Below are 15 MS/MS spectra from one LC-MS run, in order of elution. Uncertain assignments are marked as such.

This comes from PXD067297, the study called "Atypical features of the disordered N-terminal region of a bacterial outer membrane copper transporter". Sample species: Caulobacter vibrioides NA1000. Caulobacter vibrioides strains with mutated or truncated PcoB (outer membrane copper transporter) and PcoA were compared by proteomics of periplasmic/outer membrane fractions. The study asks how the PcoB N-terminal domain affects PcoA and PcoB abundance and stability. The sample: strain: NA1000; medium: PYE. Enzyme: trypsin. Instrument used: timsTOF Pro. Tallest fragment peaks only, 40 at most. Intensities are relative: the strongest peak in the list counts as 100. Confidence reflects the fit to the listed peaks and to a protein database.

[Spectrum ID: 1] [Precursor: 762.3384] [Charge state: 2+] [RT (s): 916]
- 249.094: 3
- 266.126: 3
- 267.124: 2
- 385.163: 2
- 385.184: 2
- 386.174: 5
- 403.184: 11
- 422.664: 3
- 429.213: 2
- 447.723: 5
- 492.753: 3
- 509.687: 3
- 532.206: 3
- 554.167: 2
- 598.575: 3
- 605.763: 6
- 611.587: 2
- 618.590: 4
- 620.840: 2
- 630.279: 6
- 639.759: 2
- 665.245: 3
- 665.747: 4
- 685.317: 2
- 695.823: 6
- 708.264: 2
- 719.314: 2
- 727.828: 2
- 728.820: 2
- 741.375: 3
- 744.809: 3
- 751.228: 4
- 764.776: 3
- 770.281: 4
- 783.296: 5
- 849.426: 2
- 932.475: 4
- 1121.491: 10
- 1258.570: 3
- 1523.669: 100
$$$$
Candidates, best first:
#1 HQHPLQC[+57.0215]TMEKD, 90%
Error: -2.3 ppm | Neutral mass: 1522.662 Da | Order not fixed by the main ion series: H1-Q2, P4-Q6, C7-K11
Fragment assignments: b(2)-NH3 at 249.09, b(2) at 266.13, b(3) at 403.18, b(11)^2+ at 695.82, b(6) at 741.38, y(6) at 783.30, y(9) at 1121.49, y(10) at 1258.57, precursor at 1523.67

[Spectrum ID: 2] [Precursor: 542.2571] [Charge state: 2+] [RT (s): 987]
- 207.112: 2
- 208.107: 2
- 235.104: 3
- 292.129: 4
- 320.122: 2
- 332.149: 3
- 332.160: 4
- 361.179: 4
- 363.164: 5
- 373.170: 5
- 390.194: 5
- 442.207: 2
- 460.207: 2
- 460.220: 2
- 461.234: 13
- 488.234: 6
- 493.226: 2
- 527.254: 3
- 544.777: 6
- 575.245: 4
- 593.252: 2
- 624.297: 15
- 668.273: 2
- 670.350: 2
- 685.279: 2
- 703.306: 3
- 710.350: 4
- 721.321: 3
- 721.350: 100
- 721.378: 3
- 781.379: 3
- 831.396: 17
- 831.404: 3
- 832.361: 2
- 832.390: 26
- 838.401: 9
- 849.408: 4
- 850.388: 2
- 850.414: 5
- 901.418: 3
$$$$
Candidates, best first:
#1 FSQVDGSSTR, 85%
Error: +0.4 ppm | Neutral mass: 1082.500 Da | Order not fixed by the main ion series: F1-S2, V4-S7, S8-R10
Fragment assignments: a(2) at 207.11, b(2) at 235.10, y(7)^2+ at 361.18, b(3) at 363.16, y(9)-NH3^2+ at 460.21, b(7)-H2O at 703.31, b(7) at 721.32, y(7) at 721.35, y(8)-H2O at 831.40, y(8)-NH3 at 832.39, y(8) at 849.41

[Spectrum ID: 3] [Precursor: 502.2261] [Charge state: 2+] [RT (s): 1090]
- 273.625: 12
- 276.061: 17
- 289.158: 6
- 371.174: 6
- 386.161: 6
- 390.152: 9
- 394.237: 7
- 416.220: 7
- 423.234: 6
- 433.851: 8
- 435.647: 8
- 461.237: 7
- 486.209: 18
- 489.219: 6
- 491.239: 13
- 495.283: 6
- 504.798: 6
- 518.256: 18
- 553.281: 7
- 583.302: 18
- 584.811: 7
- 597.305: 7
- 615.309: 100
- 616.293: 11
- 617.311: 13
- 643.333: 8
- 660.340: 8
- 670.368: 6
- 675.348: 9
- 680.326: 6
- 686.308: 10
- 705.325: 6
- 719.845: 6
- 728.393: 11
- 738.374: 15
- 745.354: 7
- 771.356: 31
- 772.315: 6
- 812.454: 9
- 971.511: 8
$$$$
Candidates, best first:
#1 C[+57.0215]DIPGADAGK, 90%
Error: -6.4 ppm | Neutral mass: 1002.438 Da | Order not fixed by the main ion series: C1-D2, A6-K10
Fragment assignments: b(2) at 276.06, y(5) at 461.24, b(4) at 486.21, y(6) at 518.26, y(7)-H2O at 597.31, y(7) at 615.31, y(8) at 728.39

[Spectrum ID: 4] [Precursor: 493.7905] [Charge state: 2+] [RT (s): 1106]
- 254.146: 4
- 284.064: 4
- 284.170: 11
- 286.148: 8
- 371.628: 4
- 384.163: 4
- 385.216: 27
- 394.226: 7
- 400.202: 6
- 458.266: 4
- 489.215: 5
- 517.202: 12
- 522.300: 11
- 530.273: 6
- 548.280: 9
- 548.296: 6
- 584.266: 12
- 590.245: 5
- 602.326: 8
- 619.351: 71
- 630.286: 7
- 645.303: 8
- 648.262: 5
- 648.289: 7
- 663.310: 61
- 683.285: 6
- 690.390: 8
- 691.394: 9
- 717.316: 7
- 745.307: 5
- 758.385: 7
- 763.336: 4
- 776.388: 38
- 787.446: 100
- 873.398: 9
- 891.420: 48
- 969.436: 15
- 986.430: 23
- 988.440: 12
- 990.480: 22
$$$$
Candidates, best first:
#1 AKPAPYLAR, 99%
Error: -4.5 ppm | Neutral mass: 985.566 Da | Order not fixed by the main ion series: Y6-R9
Fragment assignments: y(7)^2+ at 394.23, y(8)^2+ at 458.27, y(4) at 522.30, y(5)-NH3 at 602.33, y(5) at 619.35, y(6) at 690.39, y(7) at 787.45

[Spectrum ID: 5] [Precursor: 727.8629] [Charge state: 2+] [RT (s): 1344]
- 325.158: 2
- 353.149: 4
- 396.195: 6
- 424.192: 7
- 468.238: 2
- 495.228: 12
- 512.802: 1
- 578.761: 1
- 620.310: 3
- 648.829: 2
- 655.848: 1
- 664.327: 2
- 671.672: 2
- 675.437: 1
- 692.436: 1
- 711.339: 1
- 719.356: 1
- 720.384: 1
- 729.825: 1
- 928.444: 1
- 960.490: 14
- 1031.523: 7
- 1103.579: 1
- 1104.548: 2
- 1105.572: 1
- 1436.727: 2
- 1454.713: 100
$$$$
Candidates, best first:
#1 SAGHAAPSLSC[+57.0215]GALR, 90%
Error: +1.1 ppm | Neutral mass: 1453.711 Da | Order not fixed by the main ion series: S1-A2, P7-R15
Fragment assignments: a(4) at 325.16, b(4) at 353.15, a(5) at 396.20, b(5) at 424.19, b(6) at 495.23, y(12)^2+ at 620.31, y(13)^2+ at 648.83, y(9) at 960.49, y(10) at 1031.52, precursor at 1454.71

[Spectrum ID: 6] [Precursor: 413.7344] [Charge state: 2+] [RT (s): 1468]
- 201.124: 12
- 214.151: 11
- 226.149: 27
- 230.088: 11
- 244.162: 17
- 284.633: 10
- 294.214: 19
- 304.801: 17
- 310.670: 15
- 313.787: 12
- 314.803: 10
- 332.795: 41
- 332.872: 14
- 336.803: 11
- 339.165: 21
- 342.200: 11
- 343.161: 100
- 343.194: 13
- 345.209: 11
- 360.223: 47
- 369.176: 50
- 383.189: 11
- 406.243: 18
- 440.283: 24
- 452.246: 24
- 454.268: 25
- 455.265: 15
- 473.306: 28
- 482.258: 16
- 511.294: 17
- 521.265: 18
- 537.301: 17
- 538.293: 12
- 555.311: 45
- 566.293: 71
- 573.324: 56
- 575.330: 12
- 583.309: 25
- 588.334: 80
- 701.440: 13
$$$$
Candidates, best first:
#1 KIEPDPK, 60%
Neutral mass: 825.454 Da
Fragment assignments: y(2) at 244.16, y(5)-NH3^2+ at 284.63, a(5) at 555.31, b(5)-NH3 at 566.29, b(5) at 583.31

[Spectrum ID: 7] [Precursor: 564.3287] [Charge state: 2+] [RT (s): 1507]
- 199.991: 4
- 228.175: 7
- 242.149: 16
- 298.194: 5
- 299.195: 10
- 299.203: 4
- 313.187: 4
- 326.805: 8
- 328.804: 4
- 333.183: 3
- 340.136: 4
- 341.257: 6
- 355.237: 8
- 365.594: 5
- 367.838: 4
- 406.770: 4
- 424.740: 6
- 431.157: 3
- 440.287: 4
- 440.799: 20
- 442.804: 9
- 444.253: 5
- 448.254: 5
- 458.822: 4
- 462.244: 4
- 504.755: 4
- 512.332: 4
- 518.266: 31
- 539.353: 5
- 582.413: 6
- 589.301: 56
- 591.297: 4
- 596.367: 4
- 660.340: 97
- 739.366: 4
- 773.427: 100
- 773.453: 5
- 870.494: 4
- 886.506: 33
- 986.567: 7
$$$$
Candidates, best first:
#1 AAVILAAGQGTR, 99%
Error: -2.7 ppm | Neutral mass: 1126.643 Da | Order not fixed by the main ion series: A1-V3, G8-Q9, G10-R12
Fragment assignments: b(3) at 242.15, LAAG internal at 313.19, y(3) at 333.18, b(4) at 355.24, y(5) at 518.27, b(6) at 539.35, y(6) at 589.30, y(7) at 660.34, y(8) at 773.43, y(9) at 886.51

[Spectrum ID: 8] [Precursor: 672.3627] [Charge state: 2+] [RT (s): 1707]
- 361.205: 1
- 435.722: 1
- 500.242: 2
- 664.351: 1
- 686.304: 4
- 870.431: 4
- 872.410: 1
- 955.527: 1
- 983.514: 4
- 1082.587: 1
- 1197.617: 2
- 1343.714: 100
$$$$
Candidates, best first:
#1 RLDDADLAIVDK, 99%
Error: +1.2 ppm | Neutral mass: 1342.711 Da | Order not fixed by the main ion series: R1-D4, A5-D6, L7-A8
Fragment assignments: y(3) at 361.21, b(8)^2+ at 435.72, b(4) at 500.24, b(6) at 686.30, b(8) at 870.43, b(9) at 983.51, b(10) at 1082.59, b(11) at 1197.62, precursor at 1343.71

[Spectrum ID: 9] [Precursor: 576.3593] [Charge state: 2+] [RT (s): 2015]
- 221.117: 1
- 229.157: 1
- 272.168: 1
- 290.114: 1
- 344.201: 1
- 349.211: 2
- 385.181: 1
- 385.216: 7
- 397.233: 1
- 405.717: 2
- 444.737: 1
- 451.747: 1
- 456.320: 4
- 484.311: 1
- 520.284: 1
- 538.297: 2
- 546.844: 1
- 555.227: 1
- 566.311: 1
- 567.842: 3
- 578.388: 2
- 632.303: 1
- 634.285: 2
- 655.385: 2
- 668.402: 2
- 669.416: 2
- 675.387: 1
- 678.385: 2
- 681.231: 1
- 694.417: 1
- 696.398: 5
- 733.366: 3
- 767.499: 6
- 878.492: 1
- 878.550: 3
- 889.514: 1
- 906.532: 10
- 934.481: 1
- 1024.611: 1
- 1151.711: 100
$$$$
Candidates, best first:
#1 RLDPTLPLVK, 90%
Error: -2.9 ppm | Neutral mass: 1150.704 Da | Order not fixed by the main ion series: R1-D3, P4-L6, V9-K10
Fragment assignments: y(2)-NH3 at 229.16, b(3) at 385.22, b(7)^2+ at 397.23, y(4) at 456.32, precursor-NH3^2+ at 567.84, a(6) at 668.40, b(6)-H2O at 678.39, b(6) at 696.40, y(7) at 767.50, b(8)-NH3 at 889.51, b(8) at 906.53, precursor at 1151.71

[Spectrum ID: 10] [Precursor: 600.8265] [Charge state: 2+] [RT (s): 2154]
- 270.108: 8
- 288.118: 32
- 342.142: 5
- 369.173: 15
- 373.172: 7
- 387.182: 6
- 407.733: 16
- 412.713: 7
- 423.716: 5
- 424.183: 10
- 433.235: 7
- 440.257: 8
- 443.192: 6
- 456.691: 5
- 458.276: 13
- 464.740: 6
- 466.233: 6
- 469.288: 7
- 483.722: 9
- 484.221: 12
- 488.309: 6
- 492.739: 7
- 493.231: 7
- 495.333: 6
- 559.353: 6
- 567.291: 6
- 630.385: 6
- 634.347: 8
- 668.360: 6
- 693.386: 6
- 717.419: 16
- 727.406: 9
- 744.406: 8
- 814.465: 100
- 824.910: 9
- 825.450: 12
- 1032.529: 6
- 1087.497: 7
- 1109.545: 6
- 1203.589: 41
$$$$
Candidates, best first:
#1 EASVPSAADLLK, 99%
Error: -1.1 ppm | Neutral mass: 1199.638 Da | Order not fixed by the main ion series: E1-S3, D9-K12
Fragment assignments: b(3)-H2O at 270.11, b(3) at 288.12, b(4)-H2O at 369.17, b(4) at 387.18, y(8)^2+ at 407.73, b(5)-H2O at 466.23, y(4) at 488.31, y(5) at 559.35, y(6) at 630.39, y(7) at 717.42, y(8) at 814.47

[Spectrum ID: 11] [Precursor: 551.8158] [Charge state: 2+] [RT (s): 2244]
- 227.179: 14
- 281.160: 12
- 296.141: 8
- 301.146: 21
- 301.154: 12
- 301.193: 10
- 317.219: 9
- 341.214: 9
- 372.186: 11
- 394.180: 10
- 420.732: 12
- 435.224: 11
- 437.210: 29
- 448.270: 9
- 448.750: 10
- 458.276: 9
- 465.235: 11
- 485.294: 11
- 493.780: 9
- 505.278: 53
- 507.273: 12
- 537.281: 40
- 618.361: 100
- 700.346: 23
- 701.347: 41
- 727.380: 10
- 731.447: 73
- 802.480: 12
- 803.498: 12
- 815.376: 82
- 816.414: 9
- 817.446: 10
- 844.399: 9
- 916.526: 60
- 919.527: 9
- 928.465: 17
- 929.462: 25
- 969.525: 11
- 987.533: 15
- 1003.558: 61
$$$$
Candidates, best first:
#1 VSNALLGMGIK, 99%
Error: -4.1 ppm | Neutral mass: 1101.617 Da | Order not fixed by the main ion series: G7-M8, G9-K11
Fragment assignments: b(3) at 301.15, y(3) at 317.22, b(4) at 372.19, y(5) at 505.28, y(6) at 618.36, y(7) at 731.45, y(8) at 802.48, y(9) at 916.53, y(10) at 1003.56

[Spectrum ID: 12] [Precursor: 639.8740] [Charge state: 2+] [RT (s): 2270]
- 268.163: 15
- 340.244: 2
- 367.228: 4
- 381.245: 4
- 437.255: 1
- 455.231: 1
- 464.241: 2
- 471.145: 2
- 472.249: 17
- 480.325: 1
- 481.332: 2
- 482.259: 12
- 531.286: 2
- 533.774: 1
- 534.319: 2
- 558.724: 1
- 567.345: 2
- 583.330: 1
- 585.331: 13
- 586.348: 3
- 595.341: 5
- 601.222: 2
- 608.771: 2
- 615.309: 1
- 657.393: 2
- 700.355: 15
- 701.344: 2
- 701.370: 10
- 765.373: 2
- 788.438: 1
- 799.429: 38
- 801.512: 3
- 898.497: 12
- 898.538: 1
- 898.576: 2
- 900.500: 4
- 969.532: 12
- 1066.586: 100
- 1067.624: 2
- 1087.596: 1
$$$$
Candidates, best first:
#1 LVPAVVDIPAER, 99%
Error: -0.7 ppm | Neutral mass: 1277.733 Da | Order not fixed by the main ion series: P9-R12
Fragment assignments: VPA internal at 268.16, b(4) at 381.25, y(4) at 472.25, PAVVD internal at 482.26, y(11)^2+ at 583.33, y(5) at 585.33, PAVVDI internal at 595.34, y(6) at 700.36, y(7) at 799.43, y(8) at 898.50, y(9) at 969.53, y(10) at 1066.59

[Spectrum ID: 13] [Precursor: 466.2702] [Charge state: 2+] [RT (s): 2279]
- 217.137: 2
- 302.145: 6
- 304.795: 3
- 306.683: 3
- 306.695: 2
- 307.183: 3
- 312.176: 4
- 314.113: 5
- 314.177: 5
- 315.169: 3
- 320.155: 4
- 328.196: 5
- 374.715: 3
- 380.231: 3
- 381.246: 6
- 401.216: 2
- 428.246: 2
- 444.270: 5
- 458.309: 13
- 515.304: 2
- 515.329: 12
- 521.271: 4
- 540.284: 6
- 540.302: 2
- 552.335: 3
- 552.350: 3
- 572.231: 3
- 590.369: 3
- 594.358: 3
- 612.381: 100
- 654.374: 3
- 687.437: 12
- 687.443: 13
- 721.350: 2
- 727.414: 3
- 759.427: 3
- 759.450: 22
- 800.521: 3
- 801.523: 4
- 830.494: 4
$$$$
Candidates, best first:
#1 TAFPGLLGR, 99%
Error: -3.1 ppm | Neutral mass: 930.526 Da | Order not fixed by the main ion series: L6-R9
Fragment assignments: b(3)-H2O at 302.15, y(6)^2+ at 306.70, y(3)-NH3 at 328.20, y(7)^2+ at 380.23, PGLL internal at 381.25, y(4) at 458.31, y(5) at 515.33, y(6) at 612.38, y(7) at 759.45, y(8) at 830.49

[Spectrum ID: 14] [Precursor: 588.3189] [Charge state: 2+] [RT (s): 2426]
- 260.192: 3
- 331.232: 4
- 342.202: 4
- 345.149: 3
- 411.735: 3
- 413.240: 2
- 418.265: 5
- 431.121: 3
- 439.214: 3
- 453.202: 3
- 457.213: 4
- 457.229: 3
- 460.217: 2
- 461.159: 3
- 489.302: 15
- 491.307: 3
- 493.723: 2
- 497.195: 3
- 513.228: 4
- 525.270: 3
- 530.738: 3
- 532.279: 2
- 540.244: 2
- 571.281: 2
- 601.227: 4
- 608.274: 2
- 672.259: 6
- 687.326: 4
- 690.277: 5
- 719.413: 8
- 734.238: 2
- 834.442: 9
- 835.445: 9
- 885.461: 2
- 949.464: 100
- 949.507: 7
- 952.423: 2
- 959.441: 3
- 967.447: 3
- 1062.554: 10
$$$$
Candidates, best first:
#1 LIDDMVASALK, 99%
Error: -3.0 ppm | Neutral mass: 1174.623 Da | Order not fixed by the main ion series: M5-V6, L10-K11
Fragment assignments: y(2) at 260.19, y(3) at 331.23, b(3) at 342.20, y(4) at 418.27, b(4)-H2O at 439.21, b(4) at 457.23, y(5) at 489.30, b(6) at 687.33, y(7) at 719.41, y(8) at 834.44, y(8) isotope at 835.45, y(9) at 949.46, y(10) at 1062.55

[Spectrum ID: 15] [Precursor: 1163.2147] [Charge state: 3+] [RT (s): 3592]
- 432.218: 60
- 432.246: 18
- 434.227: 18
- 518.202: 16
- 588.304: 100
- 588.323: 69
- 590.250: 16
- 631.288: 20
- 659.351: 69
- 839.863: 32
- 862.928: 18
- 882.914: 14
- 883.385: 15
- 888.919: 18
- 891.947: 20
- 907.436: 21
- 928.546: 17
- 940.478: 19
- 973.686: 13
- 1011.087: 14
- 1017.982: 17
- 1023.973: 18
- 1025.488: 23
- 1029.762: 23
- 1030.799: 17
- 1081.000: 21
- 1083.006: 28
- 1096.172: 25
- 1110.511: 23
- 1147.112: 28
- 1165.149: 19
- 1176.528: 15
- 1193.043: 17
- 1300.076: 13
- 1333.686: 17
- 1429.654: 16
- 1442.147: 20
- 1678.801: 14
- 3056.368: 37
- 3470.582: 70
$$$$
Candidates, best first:
#1 APGLYELFSEYGNPALSPEEFDSWEAGVEQR, 90%
Error: +9.5 ppm | Neutral mass: 3486.622 Da | Order not fixed by the main ion series: A1-G12, P14-L16, P18-F21, D22-E25, G27-V28, E29-R31
Fragment assignments: y(3) at 432.22, y(5) at 588.30, y(6) at 659.35, y(14)^2+ at 839.86, y(15)^2+ at 883.39, y(18)^2+ at 1023.97, y(19)^2+ at 1081.00, y(10) at 1176.53, b(28) at 3056.37